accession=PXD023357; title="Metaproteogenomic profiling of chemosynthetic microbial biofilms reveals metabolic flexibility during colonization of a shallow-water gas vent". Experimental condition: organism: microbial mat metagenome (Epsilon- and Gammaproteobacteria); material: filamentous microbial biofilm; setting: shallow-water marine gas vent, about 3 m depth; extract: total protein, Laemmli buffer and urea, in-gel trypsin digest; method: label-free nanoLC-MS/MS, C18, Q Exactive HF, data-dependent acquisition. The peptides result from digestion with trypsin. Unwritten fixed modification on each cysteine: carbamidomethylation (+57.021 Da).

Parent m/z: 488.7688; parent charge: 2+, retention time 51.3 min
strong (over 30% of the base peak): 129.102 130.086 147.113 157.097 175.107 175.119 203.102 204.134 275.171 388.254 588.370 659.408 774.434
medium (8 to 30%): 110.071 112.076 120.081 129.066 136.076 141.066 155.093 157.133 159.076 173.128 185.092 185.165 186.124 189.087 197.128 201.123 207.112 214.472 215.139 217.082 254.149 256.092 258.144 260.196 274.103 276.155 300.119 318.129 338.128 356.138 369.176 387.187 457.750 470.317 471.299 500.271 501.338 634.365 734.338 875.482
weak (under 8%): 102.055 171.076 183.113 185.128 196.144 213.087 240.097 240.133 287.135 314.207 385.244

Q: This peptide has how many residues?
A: Length: 10 residues.

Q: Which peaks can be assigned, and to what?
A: {"147.113": "y1 +K", "204.134": "y2 +G", "275.171": "y3 +A", "388.254": "y4 +I", "501.338": "y5 +I", "588.370": "y6 +S", "659.408": "y7 +A", "774.434": "y8 +D", "875.482": "y9 +T", "203.102": "b2 +TT", "318.129": "b3 +D", "129.102": "y1-H2O", "130.086": "y1-NH3", "186.124": "y2-H2O", "258.144": "y3-NH3", "185.092": "b2-H2O", "300.119": "b3-H2O", "175.107": "a2", "129.066": "internal AG", "141.066": "internal AS-H2O", "157.133": "internal IA-CO", "159.076": "internal AS", "173.128": "internal SI-CO", "183.113": "internal SI-H2O", "185.128": "internal IA", "189.087": "internal TD-CO", "201.123": "internal SI", "217.082": "internal TD", "256.092": "internal DAS-H2O", "274.103": "internal DAS", "314.207": "internal SII", "385.244": "internal ASII", "387.187": "internal DASI"}

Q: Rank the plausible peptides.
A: TTDASIIAGK
Conf.: confident